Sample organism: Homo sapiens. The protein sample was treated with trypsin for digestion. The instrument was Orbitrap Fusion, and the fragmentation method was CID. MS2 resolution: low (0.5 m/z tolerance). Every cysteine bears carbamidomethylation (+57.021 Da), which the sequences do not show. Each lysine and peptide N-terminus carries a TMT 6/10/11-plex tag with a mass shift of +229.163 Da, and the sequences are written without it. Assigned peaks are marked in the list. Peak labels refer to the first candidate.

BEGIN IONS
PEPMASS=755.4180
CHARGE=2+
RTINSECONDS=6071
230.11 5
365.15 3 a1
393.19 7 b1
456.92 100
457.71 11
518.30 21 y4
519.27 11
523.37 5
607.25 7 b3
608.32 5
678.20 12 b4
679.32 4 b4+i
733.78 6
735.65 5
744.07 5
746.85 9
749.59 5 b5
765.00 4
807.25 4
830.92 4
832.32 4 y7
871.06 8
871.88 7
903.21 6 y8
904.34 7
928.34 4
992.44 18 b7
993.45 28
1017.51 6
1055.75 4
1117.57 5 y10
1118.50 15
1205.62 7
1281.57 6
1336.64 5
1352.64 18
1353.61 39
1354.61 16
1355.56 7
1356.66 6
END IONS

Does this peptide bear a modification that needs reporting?
No.

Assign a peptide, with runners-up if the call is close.
YTLAAQDLVMR
Confidence: very high, 99%
Not ruled out: none in contention